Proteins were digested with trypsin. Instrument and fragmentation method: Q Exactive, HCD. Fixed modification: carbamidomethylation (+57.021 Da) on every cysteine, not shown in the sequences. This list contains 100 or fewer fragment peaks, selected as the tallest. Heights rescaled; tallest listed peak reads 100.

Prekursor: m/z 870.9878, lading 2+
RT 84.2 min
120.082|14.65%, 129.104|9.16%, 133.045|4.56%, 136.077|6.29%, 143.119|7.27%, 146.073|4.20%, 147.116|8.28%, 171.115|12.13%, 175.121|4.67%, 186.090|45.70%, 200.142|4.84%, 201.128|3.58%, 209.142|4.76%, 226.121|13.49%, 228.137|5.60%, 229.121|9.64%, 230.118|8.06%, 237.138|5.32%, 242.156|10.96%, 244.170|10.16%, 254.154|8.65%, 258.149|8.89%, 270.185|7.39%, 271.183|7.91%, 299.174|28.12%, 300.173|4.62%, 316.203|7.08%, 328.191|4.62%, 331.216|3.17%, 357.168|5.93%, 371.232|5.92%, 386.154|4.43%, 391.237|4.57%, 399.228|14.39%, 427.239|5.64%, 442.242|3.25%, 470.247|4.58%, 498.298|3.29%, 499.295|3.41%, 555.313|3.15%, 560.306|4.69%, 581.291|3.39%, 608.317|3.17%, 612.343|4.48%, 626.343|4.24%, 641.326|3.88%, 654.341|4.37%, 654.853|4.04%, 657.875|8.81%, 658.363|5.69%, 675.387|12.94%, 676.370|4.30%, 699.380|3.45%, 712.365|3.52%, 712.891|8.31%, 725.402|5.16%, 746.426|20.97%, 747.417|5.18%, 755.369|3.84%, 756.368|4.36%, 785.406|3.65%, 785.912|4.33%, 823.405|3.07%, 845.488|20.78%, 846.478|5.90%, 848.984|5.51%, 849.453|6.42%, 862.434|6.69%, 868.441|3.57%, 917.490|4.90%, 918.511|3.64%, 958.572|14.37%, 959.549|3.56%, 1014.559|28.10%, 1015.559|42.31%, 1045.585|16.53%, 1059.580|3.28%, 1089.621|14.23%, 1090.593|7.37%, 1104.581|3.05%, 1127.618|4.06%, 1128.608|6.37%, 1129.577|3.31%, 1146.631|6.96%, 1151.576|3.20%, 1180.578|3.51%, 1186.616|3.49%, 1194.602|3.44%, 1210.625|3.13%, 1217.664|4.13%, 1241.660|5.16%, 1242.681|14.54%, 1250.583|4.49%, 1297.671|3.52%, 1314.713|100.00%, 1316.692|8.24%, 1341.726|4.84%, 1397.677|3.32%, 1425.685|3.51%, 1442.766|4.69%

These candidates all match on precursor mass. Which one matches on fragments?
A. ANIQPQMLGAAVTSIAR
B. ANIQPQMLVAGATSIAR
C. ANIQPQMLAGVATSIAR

It is B, ANIQPQMLVAGATSIAR. In terms of matched b and y ions, the counts are 10 for A, 12 for B and 10 for C.

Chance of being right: 99%
Fragment assignments:
1314.713	y(13)
186.090	b(2)
299.174	b(3)
746.426	y(8)
845.488	y(9)
958.572	y(10)
1089.621	y(11)
675.387	y(7)
657.875	y(13)^2
712.891	y(14)-H2O^2
230.118	GAT internal
271.183	a(3)
658.363	y(7)-NH3
427.239	b(4)
228.137	VAG internal
1442.766	y(14)
175.121	y(1)
470.247	PQML internal
1217.664	y(12)
1297.671	y(13)-NH3